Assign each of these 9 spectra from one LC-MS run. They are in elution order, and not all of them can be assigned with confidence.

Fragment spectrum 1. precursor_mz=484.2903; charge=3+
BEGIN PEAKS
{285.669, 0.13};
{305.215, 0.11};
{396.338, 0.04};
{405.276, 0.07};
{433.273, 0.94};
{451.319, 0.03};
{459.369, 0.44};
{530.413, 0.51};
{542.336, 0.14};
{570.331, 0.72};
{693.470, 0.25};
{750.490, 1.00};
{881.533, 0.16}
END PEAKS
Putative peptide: (tmtpro)-QHTELSK(tmtpro)
Conf.: long shot
Identified fragments:
451.319 → y1
881.533 → y5
433.273 → b1
570.331 → b2
285.669 → b2^2
405.276 → a1
542.336 → a2
305.215 → tag ion

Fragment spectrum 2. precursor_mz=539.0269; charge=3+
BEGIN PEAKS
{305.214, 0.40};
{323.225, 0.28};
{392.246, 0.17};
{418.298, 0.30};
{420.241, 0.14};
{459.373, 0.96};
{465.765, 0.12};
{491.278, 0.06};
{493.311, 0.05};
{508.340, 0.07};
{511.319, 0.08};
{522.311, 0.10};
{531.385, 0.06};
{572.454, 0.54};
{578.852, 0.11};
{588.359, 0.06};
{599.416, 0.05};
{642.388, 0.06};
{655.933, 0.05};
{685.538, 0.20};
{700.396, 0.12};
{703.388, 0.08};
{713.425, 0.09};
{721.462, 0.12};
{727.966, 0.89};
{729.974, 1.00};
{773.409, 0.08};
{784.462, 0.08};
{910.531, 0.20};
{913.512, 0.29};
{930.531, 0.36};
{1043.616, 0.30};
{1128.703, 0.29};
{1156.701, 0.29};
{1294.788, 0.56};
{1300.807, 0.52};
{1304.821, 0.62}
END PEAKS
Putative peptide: not identified

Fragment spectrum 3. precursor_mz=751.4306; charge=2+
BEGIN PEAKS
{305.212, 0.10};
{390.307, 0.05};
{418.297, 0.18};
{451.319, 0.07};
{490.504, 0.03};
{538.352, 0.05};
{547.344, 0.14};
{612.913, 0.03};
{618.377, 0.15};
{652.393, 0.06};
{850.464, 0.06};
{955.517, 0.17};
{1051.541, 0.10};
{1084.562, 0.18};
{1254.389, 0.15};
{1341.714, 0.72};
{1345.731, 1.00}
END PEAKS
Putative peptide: (tmtpro)-LEAMTNSK(tmtpro)
Conf.: near certain
Theoretical neutral mass: 1500.8467 Da; Residues whose order the peaks leave open: M4-T5
Identified fragments:
451.319 → y1
538.352 → y2
652.393 → y3
955.517 → y6
1084.562 → y7
418.297 → b1
547.344 → b2
618.377 → b3
850.464 → b5
1051.541 → b7
390.307 → a1
305.212 → tag ion

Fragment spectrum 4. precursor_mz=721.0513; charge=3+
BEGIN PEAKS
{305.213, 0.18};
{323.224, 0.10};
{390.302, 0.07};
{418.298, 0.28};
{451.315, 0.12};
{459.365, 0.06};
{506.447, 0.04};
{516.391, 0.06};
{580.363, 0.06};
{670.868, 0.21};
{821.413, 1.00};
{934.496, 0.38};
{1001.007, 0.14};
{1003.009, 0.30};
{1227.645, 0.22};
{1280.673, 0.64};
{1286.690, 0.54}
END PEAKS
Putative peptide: (tmtpro)-LC(cam)QDLPC(cam)FSREK(tmtpro)
Conf.: very likely
Theoretical neutral mass: 2160.1317 Da; Residues whose order the peaks leave open: C2-D4, P6-R10
Identified fragments:
451.315 → y1
580.363 → y2
1227.645 → y7
670.868 → y8^2
418.298 → b1
821.413 → b4
934.496 → b5
390.302 → a1
305.213 → tag ion

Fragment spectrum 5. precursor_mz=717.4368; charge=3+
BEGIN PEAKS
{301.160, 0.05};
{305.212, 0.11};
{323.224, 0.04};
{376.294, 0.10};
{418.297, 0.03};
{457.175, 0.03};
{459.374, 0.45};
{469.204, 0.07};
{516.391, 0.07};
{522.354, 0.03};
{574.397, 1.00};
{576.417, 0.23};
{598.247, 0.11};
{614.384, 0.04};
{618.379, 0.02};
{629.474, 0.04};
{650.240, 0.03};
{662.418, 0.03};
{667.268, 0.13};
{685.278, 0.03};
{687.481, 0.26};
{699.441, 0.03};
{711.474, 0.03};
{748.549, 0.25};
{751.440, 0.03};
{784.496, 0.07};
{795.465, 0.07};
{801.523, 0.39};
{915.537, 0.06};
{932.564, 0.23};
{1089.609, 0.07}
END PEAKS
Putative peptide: not identified

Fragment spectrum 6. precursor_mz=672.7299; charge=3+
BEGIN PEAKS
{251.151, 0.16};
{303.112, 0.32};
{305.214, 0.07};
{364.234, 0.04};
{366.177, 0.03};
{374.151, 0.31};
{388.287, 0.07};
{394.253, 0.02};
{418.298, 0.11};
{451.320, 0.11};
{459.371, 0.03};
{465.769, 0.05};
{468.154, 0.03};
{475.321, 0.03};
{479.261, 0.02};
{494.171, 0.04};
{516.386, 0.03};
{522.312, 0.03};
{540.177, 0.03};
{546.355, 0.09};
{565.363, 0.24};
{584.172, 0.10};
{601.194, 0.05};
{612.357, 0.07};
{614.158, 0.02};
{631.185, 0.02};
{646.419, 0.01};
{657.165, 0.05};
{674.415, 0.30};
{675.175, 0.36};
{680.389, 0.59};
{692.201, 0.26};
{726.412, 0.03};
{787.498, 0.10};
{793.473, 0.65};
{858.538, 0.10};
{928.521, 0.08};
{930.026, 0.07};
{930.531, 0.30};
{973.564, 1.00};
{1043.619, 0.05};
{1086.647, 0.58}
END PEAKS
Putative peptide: (tmtpro)-LGAQLADLHLDNK(tmtpro)
Conf.: near certain
Theoretical neutral mass: 2015.1661 Da; Residues whose order the peaks leave open: none
Identified fragments:
451.320 → y1
565.363 → y2
680.389 → y3
793.473 → y4
930.531 → y5
465.769 → y5^2
1043.619 → y6
522.312 → y6^2
418.298 → b1
475.321 → b2
546.355 → b3
674.415 → b4
787.498 → b5
858.538 → b6
973.564 → b7
1086.647 → b8
612.357 → b9^2
726.412 → b11^2
646.419 → a4
251.151 → internal LH
364.234 → internal LHL
366.177 → internal DLH
479.261 → internal DLHL
305.214 → tag ion

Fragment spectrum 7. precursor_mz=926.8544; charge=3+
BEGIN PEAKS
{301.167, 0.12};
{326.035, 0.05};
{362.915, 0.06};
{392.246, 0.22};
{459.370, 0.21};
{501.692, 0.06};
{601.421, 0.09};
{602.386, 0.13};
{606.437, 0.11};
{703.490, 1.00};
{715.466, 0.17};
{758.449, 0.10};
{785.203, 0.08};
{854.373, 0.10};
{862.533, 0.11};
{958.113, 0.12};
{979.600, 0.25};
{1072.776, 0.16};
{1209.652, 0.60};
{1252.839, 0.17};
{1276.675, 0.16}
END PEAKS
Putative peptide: no confident match

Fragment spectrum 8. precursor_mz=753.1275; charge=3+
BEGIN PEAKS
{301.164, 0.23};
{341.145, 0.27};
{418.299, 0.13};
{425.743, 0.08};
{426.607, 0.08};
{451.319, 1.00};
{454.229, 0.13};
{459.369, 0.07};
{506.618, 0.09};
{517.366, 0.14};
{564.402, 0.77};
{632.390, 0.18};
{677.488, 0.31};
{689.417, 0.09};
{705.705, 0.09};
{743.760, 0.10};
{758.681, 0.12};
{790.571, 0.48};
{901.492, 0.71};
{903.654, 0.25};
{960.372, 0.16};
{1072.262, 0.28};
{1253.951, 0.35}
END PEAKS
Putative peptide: (tmtpro)-IVDGPDPENIILILK(tmtpro)
Conf.: near certain
Theoretical neutral mass: 2256.3590 Da; Residues whose order the peaks leave open: P5-D6, P7-I10
Identified fragments:
451.319 → y1
564.402 → y2
677.488 → y3
790.571 → y4
903.654 → y5
418.299 → b1
517.366 → b2
632.390 → b3
689.417 → b4
901.492 → b6
341.145 → internal PEN
454.229 → internal PENI

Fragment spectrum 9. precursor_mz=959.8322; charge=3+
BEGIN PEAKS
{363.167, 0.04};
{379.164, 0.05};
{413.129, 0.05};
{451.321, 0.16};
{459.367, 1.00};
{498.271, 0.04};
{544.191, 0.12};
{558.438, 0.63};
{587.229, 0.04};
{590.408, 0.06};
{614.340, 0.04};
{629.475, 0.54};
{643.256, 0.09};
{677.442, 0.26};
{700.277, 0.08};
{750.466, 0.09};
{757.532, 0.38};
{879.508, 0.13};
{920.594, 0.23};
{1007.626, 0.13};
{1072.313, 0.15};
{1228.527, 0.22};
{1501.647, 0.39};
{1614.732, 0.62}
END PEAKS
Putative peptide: no peptide assigned

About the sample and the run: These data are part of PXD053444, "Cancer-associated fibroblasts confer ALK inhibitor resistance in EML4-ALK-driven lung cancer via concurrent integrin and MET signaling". The biological material was derived from Homo sapiens. The study asks how cancer-associated fibroblasts make EML4-ALK-driven non-small cell lung cancer cells resistant to ALK kinase inhibitors. Cell-type-specific labelling with amino acid precursors (CTAP) was combined with TMTpro 16-plex expression proteomics to compare cancer cells in monoculture and in coculture with fibroblasts, treated with vehicle (DMSO) or an ALK inhibitor, with 4 replicates each. All runs here are high-pH fractions of one multiplexed pool. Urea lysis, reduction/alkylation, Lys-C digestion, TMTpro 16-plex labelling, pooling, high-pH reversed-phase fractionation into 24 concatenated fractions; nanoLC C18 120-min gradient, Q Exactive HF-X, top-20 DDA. Recorded for this sample: run type: fraction series; extract: whole proteome (no phospho-enrichment); tmt channels: vehicle (DMSO) or ALK inhibitor (AL1), monoculture or coculture with fibroblasts, 4 replicates each; fraction: 18.